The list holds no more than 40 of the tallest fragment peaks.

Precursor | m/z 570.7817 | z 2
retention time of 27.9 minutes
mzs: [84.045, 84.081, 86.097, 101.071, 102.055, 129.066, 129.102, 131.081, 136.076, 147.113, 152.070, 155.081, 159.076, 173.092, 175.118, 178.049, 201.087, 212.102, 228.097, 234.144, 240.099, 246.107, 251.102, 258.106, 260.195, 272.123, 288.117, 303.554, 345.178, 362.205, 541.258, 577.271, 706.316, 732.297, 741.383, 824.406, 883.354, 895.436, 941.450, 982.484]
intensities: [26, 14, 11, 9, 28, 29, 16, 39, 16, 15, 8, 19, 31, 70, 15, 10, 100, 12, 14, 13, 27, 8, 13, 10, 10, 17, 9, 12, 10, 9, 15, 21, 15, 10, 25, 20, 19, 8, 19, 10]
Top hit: SASASYQADLK - high
Mods: none
Theoretical neutral mass: 1139.5459 Da
Precursor mass error: +2.6 ppm
Cleavages seen: 5 of 10
Organism: Bos taurus
Neutral mass: 1139.549 Da
Order not fixed by the main ion series: S1-A2, S5-D9
Fragment assignments: a2 (131.081) | b2 (159.076) | Q-NH3 immonium (84.045) | y7 (824.406) | Y immonium (136.076) | y1-H2O (129.102) | y1 (147.113) | K-NH3 immonium (84.081) | b3-H2O (228.097) | L/I immonium (86.097) | y9 (982.484) | y2 (260.195) | Q immonium (101.071) | b3 (246.107) | y8 (895.436)

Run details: Source organism: Bos taurus. Conditions of this sample: strain: German Holstein; material: kidney cortex and medulla; medium: total mixed ration, 15% crude protein. Digestion of the proteins employed trypsin. The peptides were measured on Q Exactive HF.